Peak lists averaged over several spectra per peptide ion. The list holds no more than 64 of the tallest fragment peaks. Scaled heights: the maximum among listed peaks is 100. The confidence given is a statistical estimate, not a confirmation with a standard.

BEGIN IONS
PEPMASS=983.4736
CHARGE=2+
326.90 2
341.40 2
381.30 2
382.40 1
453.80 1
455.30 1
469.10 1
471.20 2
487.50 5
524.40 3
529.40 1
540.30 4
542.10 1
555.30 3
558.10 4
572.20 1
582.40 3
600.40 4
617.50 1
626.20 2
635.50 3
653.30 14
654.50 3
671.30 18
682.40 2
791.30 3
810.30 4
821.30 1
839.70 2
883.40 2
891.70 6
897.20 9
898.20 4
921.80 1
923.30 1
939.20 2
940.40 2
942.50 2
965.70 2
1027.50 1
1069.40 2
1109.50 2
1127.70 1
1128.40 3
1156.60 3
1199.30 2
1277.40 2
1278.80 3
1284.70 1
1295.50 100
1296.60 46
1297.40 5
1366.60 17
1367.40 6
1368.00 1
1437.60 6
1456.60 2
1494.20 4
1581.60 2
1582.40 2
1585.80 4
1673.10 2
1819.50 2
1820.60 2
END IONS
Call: IAAESGAAPATESQTAESFK - confident
PTMs: none
Elemental formula: C83H132N22O33
Protein: Tyrosine--tRNA ligase, cytoplasmic (tys1, O14055)
Location: 376-395
Ion assignments:
555.30  y(10)-H2O^2+
582.40  b(7)-H2O
600.40  b(7)
653.30  b(8)-H2O
671.30  b(8)
682.40  y(6)
791.30  y(16)^2+
810.30  y(7)
891.70  y(18)^2+
897.20  y(8)
898.20  y(8) isotope
940.40  b(11)
1156.60  b(13)
1295.50  y(12)
1296.60  y(12) isotope
1366.60  y(13)
1367.40  y(13) isotope
1437.60  y(14)
1456.60  b(16)
1581.60  y(16)
1582.40  y(16) isotope
1585.80  b(17)

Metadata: This one is from Schizosaccharomyces pombe. Fragmented by CID. Expect fragment mass errors of up to 0.5 m/z.